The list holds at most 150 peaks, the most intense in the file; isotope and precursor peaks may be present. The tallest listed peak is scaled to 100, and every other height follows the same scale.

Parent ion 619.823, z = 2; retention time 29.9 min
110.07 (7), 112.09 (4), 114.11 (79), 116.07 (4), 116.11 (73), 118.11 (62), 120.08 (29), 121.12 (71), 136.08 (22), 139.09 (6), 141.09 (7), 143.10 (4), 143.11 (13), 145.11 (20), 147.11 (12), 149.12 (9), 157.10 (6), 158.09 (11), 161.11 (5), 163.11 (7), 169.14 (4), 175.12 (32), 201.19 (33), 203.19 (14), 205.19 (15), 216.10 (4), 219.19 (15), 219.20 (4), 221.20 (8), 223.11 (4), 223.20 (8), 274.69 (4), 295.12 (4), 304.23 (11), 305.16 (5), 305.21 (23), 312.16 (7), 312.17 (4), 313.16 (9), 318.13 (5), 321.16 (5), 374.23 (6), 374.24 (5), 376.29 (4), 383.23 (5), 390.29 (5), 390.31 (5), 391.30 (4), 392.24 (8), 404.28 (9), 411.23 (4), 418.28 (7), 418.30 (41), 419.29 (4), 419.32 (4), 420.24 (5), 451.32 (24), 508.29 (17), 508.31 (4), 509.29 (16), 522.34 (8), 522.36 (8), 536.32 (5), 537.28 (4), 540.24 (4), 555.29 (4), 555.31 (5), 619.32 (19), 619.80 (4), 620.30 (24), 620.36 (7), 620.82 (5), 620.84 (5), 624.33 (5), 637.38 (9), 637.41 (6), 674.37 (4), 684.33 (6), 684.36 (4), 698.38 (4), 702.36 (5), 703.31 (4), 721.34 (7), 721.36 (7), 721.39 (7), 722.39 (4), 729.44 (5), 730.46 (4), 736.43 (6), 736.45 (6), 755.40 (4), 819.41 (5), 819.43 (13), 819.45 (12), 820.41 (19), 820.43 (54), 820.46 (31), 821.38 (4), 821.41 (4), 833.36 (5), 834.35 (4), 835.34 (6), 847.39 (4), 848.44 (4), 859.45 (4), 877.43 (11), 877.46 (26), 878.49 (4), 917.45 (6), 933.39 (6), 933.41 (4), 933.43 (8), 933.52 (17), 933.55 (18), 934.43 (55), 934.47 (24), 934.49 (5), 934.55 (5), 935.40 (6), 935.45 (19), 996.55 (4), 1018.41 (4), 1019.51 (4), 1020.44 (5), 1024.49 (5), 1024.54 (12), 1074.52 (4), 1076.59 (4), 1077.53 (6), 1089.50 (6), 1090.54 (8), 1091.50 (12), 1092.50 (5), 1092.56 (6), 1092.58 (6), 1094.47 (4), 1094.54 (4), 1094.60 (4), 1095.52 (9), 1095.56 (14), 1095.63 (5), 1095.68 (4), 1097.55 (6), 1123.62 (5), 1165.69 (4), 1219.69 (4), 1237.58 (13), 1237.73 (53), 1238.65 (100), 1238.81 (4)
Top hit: [+304.2054]-SYFSQFR
Certainty: 90%
Modifications: an iTRAQ 8-plex tag on the N-terminus | Theoretical neutral mass: 1237.6398 Da | Matched intensity: 23% | Backbone bonds with an ion: 5 of 6 | Protein: PX domain containing serine/threonine kinase like (PXK, A0ABI7YNX4) | Location: 319-325 | Protein's organism: Felis catus
Annotation:
ion	m/z
tag reporter	114.11
tag reporter	116.11
tag reporter	118.11
tag reporter	121.12
imm Y	136.08
y1-NH3	158.09
y1	175.12
y2-NH3	305.16
b1	392.24
y4	537.28
b2	555.31
a3	674.37
y5	684.33
b3-H2O	684.36
b3	702.36
y6	847.39
b5	917.45

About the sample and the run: Material from Felis catus was analysed. The sample: time: 7 days post-infection. The digesting enzyme was trypsin. Mass spectrometer used: TripleTOF 5600.